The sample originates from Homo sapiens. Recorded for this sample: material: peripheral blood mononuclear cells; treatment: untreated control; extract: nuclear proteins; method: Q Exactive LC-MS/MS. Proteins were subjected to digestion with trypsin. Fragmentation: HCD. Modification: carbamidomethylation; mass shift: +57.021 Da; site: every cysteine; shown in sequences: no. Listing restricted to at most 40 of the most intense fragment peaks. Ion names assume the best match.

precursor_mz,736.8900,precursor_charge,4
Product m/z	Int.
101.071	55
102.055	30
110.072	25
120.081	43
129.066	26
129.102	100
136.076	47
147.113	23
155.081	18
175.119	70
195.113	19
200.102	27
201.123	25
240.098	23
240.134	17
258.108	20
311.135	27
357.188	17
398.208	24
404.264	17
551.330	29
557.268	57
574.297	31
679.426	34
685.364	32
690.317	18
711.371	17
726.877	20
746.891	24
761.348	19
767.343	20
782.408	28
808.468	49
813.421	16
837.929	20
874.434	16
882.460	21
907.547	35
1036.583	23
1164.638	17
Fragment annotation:
m/z 175.12: y1 +R
m/z 404.26: y3 +TK
m/z 551.33: y4 +F
m/z 679.43: y5 +K
m/z 808.47: y6 +E
m/z 1036.58: y8 +EV
m/z 1164.64: y9 +Q
m/z 711.37: y12++ +GAE
m/z 746.89: y13++ +A
m/z 782.41: y14++ +A
m/z 357.19: b3 +RAE
m/z 557.27: b5 +AE
m/z 685.36: b6 +K
m/z 813.42: b7 +Q
m/z 726.88: b13++
m/z 837.93: y15-NH3++
m/z 398.21: b7-H2O++
m/z 129.07: internal AG
m/z 200.10: internal QA
m/z 240.10: internal EQ-H2O
m/z 258.11: internal EQ
m/z 101.07: imm Q
m/z 102.06: imm E
m/z 120.08: imm F
Candidates, best first:
1. RAEAEKQLQQAQAAGAEQEVEKFTKR [99%]
Mods: none
Precursor mass error: +5.0 ppm
Bond coverage: 14 of 25
Source protein: Flap endonuclease 1 (FEN1, P39748)
Organism: Homo sapiens
Order not shown by the fragments: R1-E3, A4-E5, L8-Q12, G15-E17, E19-V20, T24-K25